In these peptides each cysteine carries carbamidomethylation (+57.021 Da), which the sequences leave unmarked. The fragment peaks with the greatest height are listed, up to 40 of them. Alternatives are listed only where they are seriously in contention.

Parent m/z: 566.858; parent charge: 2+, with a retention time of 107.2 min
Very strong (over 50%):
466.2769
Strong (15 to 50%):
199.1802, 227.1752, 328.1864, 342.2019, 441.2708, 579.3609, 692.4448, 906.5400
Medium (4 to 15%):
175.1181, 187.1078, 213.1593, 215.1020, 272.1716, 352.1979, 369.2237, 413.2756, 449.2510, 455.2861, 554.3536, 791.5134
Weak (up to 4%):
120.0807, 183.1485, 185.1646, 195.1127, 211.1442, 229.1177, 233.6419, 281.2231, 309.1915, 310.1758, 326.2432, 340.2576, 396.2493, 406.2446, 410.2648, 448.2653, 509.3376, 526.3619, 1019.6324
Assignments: 175.1181 = y1, 272.1716 = y2, 369.2237 = y3, 466.2769 = y4, 579.3609 = y5, 692.4448 = y6, 791.5134 = y7, 906.5400 = y8, 1019.6324 = y9, 227.1752 = b2, 342.2019 = b3, 441.2708 = b4, 554.3536 = b5, 352.1979 = y3-NH3, 448.2653 = y4-H2O, 449.2510 = y4-NH3, 199.1802 = a2, 413.2756 = a4, 526.3619 = a5, 183.1485 = internal LP-CO, 185.1646 = internal VL-CO, 187.1078 = internal DV-CO, 195.1127 = internal PP, 211.1442 = internal LP, 213.1593 = internal VL, 215.1020 = internal DV, 229.1177 = internal LD, 326.2432 = internal VLL, 328.1864 = internal LDV
Proposed sequence: LLDVLLPPPR - confident, 99%
Modifications: none
Formula: C54H93N13O13
Monoisotopic mass: 1131.7016 Da
Matched intensity: 93%
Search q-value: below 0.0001
Organism: Cupriavidus metallidurans
Residues the ladder does not order: none

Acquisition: The sample material stems from Cupriavidus metallidurans CH34. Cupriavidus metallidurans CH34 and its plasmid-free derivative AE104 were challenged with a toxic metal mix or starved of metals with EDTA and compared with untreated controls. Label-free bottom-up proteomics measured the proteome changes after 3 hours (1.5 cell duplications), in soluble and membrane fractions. Experimental condition: medium: Tris-buffered mineral salt medium with sodium gluconate. The digesting enzyme was trypsin. The spectra come from Orbitrap Exploris 480, and fragmentation was by HCD.